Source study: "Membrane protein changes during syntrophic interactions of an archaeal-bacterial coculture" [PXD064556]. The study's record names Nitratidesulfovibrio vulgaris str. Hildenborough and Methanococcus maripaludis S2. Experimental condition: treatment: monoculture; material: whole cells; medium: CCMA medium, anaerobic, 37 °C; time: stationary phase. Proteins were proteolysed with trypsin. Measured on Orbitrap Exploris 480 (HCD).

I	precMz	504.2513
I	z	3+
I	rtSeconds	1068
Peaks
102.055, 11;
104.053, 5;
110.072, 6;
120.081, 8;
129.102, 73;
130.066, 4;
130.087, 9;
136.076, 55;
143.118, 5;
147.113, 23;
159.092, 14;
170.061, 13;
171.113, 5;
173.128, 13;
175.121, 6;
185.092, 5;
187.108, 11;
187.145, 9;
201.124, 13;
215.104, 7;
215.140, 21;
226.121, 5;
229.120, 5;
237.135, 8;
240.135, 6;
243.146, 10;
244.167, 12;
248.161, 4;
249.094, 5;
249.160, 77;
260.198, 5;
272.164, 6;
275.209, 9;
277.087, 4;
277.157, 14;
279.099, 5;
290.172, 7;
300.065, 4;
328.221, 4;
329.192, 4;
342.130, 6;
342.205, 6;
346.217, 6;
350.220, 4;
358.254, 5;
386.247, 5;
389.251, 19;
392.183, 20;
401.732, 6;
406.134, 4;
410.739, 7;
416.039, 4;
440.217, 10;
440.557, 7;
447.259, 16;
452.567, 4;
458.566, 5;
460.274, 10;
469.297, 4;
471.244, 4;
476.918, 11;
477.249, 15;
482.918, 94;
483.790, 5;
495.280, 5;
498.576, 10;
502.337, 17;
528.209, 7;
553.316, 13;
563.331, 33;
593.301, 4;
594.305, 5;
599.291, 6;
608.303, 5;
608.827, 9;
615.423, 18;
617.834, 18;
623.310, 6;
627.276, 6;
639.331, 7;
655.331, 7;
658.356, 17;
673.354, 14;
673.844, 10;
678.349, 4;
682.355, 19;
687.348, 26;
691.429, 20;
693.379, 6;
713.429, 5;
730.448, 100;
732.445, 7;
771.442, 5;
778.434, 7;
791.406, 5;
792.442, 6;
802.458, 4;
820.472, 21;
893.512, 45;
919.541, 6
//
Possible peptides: {"M(ox)EEWVEKYRPK": "99%"}
Chemical formula: C68H103N17O20S; Calculated monoisotopic mass: 1509.7286 Da; Precursor error: +2.3 ppm; Backbone bonds with an ion: 9 of 10; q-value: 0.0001; Protein match: Replication factor C large subunit (rfcL, Q6M0E9); Organism: Methanococcus maripaludis; Measured neutral mass: 1509.732 Da; Order taken from the database: Y8-R9
What each peak is:
147.11 → y1
244.17 → y2
563.33 → y4
691.43 → y5
346.22 → y5^2
820.47 → y6
410.74 → y6^2
919.54 → y7
460.27 → y7^2
553.32 → y8^2
617.83 → y9^2
682.36 → y10^2
277.09 → b2
406.13 → b3
129.10 → y1-H2O
130.09 → y1-NH3
802.46 → y6-H2O
401.73 → y6-H2O^2
608.83 → y9-H2O^2
673.35 → y10-H2O^2
673.84 → y10-NH3^2
342.13 → b3-CH4SO
528.21 → b4-CH4SO
627.28 → b5-CH4SO
249.09 → a2
482.92 → prec-CH4SO^3
498.58 → prec-NH3^3
102.06 → immonium E
104.05 → immonium M
136.08 → immonium Y
159.09 → immonium W